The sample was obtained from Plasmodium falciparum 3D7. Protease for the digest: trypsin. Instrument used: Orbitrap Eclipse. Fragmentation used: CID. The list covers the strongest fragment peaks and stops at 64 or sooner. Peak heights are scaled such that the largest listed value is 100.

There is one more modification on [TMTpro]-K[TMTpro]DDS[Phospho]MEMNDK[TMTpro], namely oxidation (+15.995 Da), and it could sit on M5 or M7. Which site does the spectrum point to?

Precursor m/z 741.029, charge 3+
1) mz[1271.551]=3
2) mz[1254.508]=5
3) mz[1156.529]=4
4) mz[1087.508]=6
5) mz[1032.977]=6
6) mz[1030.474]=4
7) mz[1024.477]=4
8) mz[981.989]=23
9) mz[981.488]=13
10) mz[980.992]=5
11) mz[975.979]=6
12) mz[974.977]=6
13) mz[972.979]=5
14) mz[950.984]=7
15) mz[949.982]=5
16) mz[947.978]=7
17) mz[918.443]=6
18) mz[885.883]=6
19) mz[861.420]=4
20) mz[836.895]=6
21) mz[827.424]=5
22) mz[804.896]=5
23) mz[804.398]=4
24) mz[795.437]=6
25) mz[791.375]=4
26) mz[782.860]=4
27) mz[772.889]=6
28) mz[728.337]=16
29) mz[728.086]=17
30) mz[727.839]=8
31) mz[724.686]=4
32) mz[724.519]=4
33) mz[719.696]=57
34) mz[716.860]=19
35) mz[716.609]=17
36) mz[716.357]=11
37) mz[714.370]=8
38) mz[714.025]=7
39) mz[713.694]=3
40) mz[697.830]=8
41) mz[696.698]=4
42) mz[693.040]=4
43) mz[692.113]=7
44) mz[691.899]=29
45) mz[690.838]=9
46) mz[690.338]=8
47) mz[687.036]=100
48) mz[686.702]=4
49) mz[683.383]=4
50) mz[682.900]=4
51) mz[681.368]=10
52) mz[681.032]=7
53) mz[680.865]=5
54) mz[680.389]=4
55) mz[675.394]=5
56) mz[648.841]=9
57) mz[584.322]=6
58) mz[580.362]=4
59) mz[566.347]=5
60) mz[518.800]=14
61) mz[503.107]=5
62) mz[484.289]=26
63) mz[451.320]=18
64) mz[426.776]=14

b6²⁺ at 697.830 and y4 at 827.424 can be matched with the modification on M7, but not with it on M5. It is on M7, making the peptide [TMTpro]-K[TMTpro]DDS[Phospho]MEM[Oxidation]NDK[TMTpro].

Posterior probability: 99%
Ions assigned: 426.776 -> b2²⁺, 451.320 -> y1, 484.289 -> b3²⁺, 518.800 -> b4-H3PO4²⁺, 566.347 -> y2, 584.322 -> b5-H3PO4²⁺, 648.841 -> b6-H3PO4²⁺, 680.389 -> y3, 697.830 -> b6²⁺, 719.696 -> p-CH4SO³⁺, 827.424 -> y4, 836.895 -> b9-H3PO4²⁺, 885.883 -> b9²⁺, 1087.508 -> y6, 1156.529 -> y7-H3PO4, 1254.508 -> y7, 1271.551 -> y8-H3PO4